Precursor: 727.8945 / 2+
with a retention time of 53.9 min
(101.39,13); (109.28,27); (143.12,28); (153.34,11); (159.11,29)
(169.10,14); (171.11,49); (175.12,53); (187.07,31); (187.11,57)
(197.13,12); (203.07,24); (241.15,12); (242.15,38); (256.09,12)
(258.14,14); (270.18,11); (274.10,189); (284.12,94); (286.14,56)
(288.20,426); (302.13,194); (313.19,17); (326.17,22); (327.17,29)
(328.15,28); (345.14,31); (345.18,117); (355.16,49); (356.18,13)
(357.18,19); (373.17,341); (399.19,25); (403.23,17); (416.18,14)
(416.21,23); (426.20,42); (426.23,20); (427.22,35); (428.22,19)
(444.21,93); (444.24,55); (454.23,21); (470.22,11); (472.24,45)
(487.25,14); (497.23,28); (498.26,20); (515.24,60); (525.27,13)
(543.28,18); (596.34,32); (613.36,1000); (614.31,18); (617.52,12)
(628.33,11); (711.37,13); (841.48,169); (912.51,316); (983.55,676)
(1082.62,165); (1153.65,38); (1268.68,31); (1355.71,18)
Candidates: {"VSDAVAALDPLDLR": "99%"}
Mods: none; Backbone bonds with an ion: 11 of 13; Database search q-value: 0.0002; Protein: Myomesin-2 (MYOM2, P54296); Location: 471-484; Organism: Homo sapiens; Residues whose order the peaks leave open: L8-D9, P10-L11
Identified fragments: int. AV-CO = 143.12, a2 = 159.11, b2-H2O = 169.10, int. AV = 171.11, y1 = 175.12, int. DA = 187.07, b2 = 187.11, int. SD = 203.07, int. AVA = 242.15, int. SDA-H2O = 256.09, int. SDA = 274.10, b3-H2O = 284.12, int. DAV = 286.14, y2 = 288.20, b3 = 302.13, int. AVAA = 313.19, int. LDP = 326.17, a4 = 345.18, b4-H2O = 355.16, int. DAVA = 357.18, b4 = 373.17, y3 = 403.23, a5 = 444.24, b5-H2O = 454.23, b5 = 472.24, b6-H2O = 525.27, b6 = 543.28, y5-NH3 = 596.34, y5 = 613.36, b7 = 614.31, y6-NH3 = 711.37, y7 = 841.48, y8 = 912.51, y9 = 983.55, y10 = 1082.62, y11 = 1153.65, y12 = 1268.68, y13 = 1355.71

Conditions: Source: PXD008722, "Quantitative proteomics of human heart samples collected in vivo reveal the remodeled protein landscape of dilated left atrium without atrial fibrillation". The sample material stems from Homo sapiens. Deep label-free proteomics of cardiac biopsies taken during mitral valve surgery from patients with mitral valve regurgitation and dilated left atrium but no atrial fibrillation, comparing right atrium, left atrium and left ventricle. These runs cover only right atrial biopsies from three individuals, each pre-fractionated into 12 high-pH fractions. Conditions of this sample: material: right atrium biopsy; clinical group: mitral valve regurgitation; fraction: 11. Digestion enzyme: trypsin. The instrument was Q Exactive, and the fragmentation method was HCD.